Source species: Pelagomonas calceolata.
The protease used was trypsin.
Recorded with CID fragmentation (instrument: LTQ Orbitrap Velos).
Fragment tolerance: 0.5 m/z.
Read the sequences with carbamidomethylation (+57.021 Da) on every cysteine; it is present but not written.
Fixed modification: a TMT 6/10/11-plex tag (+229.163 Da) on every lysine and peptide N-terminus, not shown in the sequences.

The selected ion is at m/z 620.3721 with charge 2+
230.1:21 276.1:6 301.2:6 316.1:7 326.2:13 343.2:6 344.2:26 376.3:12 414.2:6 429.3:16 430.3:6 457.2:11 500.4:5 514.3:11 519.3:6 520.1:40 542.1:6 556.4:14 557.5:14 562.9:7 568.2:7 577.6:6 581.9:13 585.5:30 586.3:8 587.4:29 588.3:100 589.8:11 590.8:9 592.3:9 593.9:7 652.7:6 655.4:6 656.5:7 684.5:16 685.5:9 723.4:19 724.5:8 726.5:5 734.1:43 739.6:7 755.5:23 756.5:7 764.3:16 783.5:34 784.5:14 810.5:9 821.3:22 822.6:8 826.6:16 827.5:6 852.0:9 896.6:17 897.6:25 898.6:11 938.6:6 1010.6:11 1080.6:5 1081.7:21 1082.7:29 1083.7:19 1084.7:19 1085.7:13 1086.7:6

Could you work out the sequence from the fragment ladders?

A neutral mass of 1238.730 Da follows from the precursor at m/z 620.3721 with charge 2+.

y ladder as read from the C-terminus, with water plus a proton (19.018) as the base:
y? 343.2: +324.2 = residues left unassigned
y? 414.2: +71.0 = A
y? 556.4: +142.2 = maybe A + A
y? 655.4: +99.0 = V
y? 726.5: +71.1 = A
y? 783.5: +57.0 = G
y? 896.6: +113.1 = L/I
Intact peptide (MH+) less the final y ion: 343.1 = N with the terminal +229.16

b ladder from the N-terminus, baseline proton = 1.007:
b1 344.2: +343.2 = N with the terminal +229.16
b2 457.2: +113.0 = L/I
b3 514.3: +57.1 = G
b4 585.5: +71.2 = A
b5 684.5: +99.0 = V
b6 755.5: +71.0 = A
b7 826.6: +71.1 = A
b8 897.6: +71.0 = A
Between the last b ion and the whole peptide (MH+ - H2O): 324.1 = residues left unassigned

Result: NLGAVAAA{324.2}, incomplete where a mass is shown. L is written for L/I.

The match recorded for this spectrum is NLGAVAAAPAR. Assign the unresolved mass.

324.2 = PAR (calculated 324.191)
Whole peptide: calculated 1238.730 Da, measured 1238.730.

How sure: almost certain
Explained peaks: 783.5 is y9 | 585.5 is b4 | 344.2 is b1 | 897.6 is b8 | 755.5 is b6 | 896.6 is y10 | 684.5 is b5 | 826.6 is b7 | 429.3 is a2 | 556.4 is y6 | 784.5 is y9 isotope | 457.2 is b2 | 898.6 is b8 isotope | 514.3 is b3 | 685.5 is b5 isotope | 586.3 is b4 isotope | 656.5 is a5 | 756.5 is b6 isotope | 827.5 is b7 isotope | 655.4 is y7 | 343.2 is y3 | 414.2 is y4 | 726.5 is y8